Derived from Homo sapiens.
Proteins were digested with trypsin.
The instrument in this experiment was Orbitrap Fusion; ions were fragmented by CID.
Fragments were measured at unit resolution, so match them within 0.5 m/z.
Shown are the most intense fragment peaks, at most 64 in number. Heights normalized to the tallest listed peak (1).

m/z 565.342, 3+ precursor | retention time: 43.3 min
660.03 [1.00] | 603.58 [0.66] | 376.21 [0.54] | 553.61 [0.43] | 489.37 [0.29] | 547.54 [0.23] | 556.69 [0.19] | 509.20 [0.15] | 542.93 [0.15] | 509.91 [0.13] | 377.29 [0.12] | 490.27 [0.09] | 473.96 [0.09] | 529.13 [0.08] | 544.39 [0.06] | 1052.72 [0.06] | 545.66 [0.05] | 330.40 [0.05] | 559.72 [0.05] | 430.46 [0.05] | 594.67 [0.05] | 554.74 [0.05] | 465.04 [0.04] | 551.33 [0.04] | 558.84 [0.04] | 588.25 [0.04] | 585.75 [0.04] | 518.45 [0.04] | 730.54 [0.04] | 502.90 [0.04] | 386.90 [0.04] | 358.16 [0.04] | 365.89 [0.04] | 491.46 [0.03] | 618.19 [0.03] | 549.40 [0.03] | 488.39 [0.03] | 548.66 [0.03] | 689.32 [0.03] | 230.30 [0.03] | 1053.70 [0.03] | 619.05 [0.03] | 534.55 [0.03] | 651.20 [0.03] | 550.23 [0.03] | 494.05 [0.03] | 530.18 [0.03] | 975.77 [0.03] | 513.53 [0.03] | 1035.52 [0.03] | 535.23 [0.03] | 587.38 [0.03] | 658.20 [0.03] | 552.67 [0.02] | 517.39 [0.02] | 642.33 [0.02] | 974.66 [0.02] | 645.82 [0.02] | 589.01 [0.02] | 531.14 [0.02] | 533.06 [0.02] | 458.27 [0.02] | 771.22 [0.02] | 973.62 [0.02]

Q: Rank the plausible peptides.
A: (+229.16)-STAVTTSSAK(+42.01)IK(+229.16) [99%]

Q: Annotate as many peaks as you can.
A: 376.21 [y1] | 730.54 [y4] | 553.61 [y8++] | 588.25 [b4] | 1035.52 [b9] | 660.03 [b11++] | 473.96 [b8-H2O++] | 509.20 [b9-H2O++] | 489.37 [y2 or b3] | 603.58 [y9++ or b10++] | 377.29 [y1 13C]

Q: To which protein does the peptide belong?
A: RNA-binding protein Raly (RALY, Q9UKM9), residues 170 to 181.

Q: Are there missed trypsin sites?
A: None were missed.

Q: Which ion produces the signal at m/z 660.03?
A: m/z 660.03 is labelled b11++, which refers to the first 11 residues (STAVTTSSAKI), charge 2+.